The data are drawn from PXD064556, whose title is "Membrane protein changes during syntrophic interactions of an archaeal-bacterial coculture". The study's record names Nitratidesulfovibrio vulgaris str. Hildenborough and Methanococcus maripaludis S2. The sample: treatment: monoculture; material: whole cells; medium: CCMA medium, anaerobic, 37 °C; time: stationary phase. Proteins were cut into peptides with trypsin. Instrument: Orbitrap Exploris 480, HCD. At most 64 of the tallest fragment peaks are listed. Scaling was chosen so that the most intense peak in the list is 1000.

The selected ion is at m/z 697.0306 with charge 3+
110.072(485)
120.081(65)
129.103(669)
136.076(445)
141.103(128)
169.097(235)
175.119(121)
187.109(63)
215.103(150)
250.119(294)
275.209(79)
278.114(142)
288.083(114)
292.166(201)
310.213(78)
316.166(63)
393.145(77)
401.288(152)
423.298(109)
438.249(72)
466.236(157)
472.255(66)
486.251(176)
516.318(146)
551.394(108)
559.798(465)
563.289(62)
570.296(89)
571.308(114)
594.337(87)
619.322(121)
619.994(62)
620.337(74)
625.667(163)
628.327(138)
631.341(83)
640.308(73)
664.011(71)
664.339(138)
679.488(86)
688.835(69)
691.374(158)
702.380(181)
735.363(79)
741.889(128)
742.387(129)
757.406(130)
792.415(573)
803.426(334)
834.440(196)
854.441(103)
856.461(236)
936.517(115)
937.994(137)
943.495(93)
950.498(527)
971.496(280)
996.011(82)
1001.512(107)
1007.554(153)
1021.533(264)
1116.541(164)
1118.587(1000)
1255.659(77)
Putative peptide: VDYKTGAVHPAFTADDLIR
Confidence: 0.99
Theoretical neutral mass: 2088.0640 Da
Intensity explained: 68%
Bonds covered: 16 of 18
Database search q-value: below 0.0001
Source protein: Glutamyl-tRNA(Gln) amidotransferase subunit D (gatD, P61400)
Residues: 89-107
Protein's organism: Methanococcus maripaludis
Interpreted peaks: [(110.07, "Imm-H"), (120.08, "Imm-F"), (136.08, "Imm-Y"), (141.10, "int(PA-CO)"), (169.10, "int(PA)"), (175.12, "y1"), (187.11, "a2"), (215.10, "b2"), (292.17, "int(YK)"), (316.17, "int(PAF)"), (401.29, "y3"), (486.25, "b9^2"), (516.32, "y4"), (559.80, "y10^2"), (570.30, "b11^2"), (571.31, "y16^3"), (619.32, "y11-H2O^2"), (625.67, "y17^3"), (628.33, "y11^2"), (631.34, "y5"), (664.01, "y18^3"), (664.34, "y18^3+i"), (702.38, "y6"), (735.36, "b7"), (741.89, "y14^2"), (742.39, "y14^2+i"), (792.42, "y15^2"), (803.43, "y7"), (834.44, "b8"), (856.46, "y16^2"), (937.99, "y17^2"), (950.50, "y8"), (971.50, "b9"), (1021.53, "y9"), (1118.59, "y10")]